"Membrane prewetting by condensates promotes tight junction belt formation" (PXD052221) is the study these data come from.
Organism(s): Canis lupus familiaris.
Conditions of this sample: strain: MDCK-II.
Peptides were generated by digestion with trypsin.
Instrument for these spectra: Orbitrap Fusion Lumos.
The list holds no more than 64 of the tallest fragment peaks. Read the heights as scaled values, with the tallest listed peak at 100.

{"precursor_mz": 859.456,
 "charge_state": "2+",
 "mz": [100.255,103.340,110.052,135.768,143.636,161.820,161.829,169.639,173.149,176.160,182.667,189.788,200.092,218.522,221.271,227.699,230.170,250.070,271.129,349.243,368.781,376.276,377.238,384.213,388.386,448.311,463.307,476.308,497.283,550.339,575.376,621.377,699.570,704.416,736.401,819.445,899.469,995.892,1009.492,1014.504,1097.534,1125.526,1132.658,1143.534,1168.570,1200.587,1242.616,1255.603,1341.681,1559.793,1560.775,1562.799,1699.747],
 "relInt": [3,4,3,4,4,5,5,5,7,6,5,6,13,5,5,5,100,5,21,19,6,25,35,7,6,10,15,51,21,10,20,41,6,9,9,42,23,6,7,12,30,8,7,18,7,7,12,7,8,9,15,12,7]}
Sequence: [TMT6plex]-FVVEDYDASSK[TMT6plex] (prob. 99%)
Modifications: a TMT 6/10/11-plex tag on the N-terminus and a TMT 6/10/11-plex tag on K11 | Chemical formula: C72[13C]8H122N14[15N]2O25 | Theoretical neutral mass: 1716.8976 Da | Share of listed intensity explained: 69% | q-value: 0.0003 | Precursor neutral mass: 1716.897 Da | Residues whose order the peaks leave open: none
Assigned peaks:
y1	376.276
y2	463.307
y3	550.339
y4	621.377
y5	736.401
y6	899.469
y7	1014.504
y8	1143.534
y9	1242.616
y10	1341.681
b1	377.238
b2	476.308
b3	575.376
b4	704.416
b5	819.445
b7	1097.534
b8	1168.570
b9	1255.603
y8-H2O	1125.526
a1	349.243
a2	448.311
cleaved tag	230.170